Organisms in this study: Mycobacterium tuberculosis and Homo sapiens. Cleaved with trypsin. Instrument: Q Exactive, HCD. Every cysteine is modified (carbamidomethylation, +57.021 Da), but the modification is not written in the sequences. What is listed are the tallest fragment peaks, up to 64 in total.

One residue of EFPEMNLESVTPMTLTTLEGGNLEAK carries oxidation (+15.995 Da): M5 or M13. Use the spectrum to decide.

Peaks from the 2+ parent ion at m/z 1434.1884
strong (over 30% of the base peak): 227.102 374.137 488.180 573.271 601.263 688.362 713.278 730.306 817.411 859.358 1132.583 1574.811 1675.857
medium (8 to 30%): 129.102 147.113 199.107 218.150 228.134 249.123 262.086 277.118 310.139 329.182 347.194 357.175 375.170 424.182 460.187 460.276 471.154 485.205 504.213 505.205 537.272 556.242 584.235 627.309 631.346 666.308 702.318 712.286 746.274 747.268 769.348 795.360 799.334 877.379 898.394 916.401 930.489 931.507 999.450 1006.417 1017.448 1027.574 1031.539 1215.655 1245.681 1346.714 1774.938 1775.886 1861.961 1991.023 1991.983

y15 at 1574.811, y16 at 1675.857 and y18 at 1861.961: consistent with M5, not with M13. The site is M5, that is, EFPEM(ox)NLESVTPMTLTTLEGGNLEAK.

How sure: high, 99%
Matched peaks: 129.102 (y1-H2O) | 147.113 (y1) | 199.107 (int. TP) | 218.150 (y2) | 227.102 (int. PE) | 228.134 (int. NL) | 249.123 (a2) | 262.086 (int. M(ox)N) | 277.118 (b2) | 329.182 (y3-H2O) | 347.194 (y3) | 357.175 (int. NLE) | 374.137 (int. PEM(ox)) | 375.170 (int. M(ox)NL) | 460.276 (y4) | 485.205 (b4-H2O) | 488.180 (int. PEM(ox)N) | 504.213 (int. EM(ox)NL) | 601.263 (int. PEM(ox)NL) | 631.346 (y6) | 688.362 (y7) | 730.306 (int. PEM(ox)NLE) | 746.274 (b6-H2O) | 747.268 (b6-NH3) | 817.411 (y8) | 859.358 (b7-H2O) | 877.379 (b7) | 930.489 (y9) | 1006.417 (b8) | 1031.539 (y10) | 1132.583 (y11) | 1245.681 (y12) | 1346.714 (y13) | 1574.811 (y15) | 1675.857 (y16) | 1774.938 (y17) | 1861.961 (y18) | 1991.023 (y19)